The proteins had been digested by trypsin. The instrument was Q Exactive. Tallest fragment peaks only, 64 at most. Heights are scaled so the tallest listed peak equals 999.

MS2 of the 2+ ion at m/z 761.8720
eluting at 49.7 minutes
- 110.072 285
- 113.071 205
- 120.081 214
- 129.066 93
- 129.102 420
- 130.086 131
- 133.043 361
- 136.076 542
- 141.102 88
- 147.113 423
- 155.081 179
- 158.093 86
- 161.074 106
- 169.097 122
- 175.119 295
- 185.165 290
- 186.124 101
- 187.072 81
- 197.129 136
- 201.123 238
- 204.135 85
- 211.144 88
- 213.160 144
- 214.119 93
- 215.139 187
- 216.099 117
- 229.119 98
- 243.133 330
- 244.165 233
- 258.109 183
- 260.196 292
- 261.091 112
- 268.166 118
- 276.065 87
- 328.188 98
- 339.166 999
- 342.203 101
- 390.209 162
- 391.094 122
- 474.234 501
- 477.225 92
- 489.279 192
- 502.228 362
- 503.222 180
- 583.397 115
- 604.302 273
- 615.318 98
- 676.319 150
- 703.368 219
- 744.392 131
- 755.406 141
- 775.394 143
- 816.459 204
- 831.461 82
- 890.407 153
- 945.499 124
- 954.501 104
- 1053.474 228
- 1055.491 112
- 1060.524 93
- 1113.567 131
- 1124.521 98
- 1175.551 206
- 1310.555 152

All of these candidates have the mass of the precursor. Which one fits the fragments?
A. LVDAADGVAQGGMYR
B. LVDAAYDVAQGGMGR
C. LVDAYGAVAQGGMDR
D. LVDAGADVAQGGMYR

Answer: B (LVDAAYDVAQGGMGR). Tally of matched b and y ions: 6 for A, 10 for B, 5 for C and 5 for D.

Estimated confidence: high
Matched peaks: {"175.12": "y1", "477.23": "y5", "676.32": "y7", "775.39": "y8", "890.41": "y9", "1053.47": "y10", "1124.52": "y11", "1310.56": "y13", "213.16": "b2", "328.19": "b3", "158.09": "y1-NH3", "615.32": "b6-H2O", "185.17": "a2", "258.11": "int(DAA)", "136.08": "Imm-Y"}
Probably mixed in: GMC(cam)DDELVDVTNR [z=2] - y3 390.21, y4 489.28, y5 604.30, y7 816.46, y8 945.50, y9 1060.52, y10 1175.55